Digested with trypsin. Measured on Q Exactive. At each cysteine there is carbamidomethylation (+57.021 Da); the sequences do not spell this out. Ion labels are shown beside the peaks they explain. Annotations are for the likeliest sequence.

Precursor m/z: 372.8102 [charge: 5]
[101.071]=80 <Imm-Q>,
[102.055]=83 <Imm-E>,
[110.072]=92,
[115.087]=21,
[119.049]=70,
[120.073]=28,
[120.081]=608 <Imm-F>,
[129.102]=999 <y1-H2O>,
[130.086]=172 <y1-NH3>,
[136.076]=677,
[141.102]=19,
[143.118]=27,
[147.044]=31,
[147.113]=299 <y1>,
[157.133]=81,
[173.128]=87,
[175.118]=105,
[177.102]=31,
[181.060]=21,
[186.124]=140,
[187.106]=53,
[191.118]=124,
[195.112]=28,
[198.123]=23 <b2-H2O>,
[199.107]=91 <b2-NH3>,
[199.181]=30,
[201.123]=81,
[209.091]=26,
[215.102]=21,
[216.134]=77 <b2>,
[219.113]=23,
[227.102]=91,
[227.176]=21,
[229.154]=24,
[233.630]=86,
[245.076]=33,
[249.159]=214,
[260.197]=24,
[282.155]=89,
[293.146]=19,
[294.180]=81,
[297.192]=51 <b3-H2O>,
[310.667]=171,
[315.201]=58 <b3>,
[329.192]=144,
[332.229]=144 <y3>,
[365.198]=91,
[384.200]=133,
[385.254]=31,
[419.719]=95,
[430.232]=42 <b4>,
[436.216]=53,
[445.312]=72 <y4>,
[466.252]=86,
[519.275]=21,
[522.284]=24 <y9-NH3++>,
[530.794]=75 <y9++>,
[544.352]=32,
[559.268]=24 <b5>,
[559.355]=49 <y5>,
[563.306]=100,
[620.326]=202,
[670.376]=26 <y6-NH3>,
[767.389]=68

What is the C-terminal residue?
It is lysine (K).

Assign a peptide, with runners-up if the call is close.
SKVDELKPEFQNIGKK - confident